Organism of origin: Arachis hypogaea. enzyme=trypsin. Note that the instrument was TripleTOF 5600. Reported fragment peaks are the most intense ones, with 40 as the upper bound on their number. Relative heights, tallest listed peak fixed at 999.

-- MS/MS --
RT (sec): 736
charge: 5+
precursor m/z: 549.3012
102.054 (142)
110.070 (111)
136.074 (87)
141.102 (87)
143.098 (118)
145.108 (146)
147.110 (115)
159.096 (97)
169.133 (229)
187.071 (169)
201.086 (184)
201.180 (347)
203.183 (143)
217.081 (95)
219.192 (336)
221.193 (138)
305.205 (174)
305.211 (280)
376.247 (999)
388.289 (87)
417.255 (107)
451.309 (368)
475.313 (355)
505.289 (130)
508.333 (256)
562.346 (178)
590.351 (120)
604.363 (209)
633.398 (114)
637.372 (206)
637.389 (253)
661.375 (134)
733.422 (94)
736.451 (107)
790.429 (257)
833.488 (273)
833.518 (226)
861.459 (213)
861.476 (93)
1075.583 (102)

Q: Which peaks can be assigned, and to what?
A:
102.054 imm(E)
187.071 internal EG
201.086 internal EA
217.081 internal ES
305.211 whole tag
376.247 b(1)
417.255 y(5)++
475.313 b(2)
508.333 y(2)
562.346 internal EK[+304.2054]
604.363 b(3)
633.398 y(6)++
637.389 y(3)
661.375 b(4)
736.451 y(4)
790.429 b(5)
833.518 y(5)
861.459 b(6)

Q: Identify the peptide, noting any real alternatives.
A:
* [+304.2054]-AVEGEAAESEAEK[+304.2054]PVEGK[+304.2054]	0.99

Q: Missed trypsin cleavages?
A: No missed cleavages.